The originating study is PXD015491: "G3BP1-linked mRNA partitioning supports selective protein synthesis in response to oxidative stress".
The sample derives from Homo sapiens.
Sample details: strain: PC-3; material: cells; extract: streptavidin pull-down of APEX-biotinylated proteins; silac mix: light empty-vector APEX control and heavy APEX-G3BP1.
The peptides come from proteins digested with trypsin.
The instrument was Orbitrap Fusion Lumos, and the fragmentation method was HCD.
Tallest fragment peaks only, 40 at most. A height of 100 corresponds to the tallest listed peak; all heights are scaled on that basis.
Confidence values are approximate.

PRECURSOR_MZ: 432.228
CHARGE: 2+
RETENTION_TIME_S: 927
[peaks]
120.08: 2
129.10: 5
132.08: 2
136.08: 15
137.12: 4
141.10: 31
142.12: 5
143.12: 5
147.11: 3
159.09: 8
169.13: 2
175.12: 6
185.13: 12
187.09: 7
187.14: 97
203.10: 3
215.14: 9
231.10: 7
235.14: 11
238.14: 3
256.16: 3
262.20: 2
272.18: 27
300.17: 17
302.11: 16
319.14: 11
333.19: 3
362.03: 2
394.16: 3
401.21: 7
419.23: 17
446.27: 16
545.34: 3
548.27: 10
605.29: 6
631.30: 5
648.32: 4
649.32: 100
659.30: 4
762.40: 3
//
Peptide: TITEYAR[+10.0083], 99%
Molecular formula: C31[13C]6H60N6[15N]4O13; Theoretical neutral mass: 862.4424 Da; Share of listed intensity explained: 57%; Cleavages seen: 6 of 6; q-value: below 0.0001; Protein match: Glycogen phosphorylase, brain form (PYGB, P11216); Protein's organism: Homo sapiens; Observed mass: 862.441 Da; Order not fixed by the main ion series: none
Identified fragments: immonium Y = 136.08, y1 = 185.13, a2 = 187.14, TE-28 internal = 203.10, b2 = 215.14, TE internal = 231.10, y2 = 256.16, TEY internal = 394.16, y3 = 419.23, y4 = 548.27, y5-18 = 631.30, y5 = 649.32, y6 = 762.40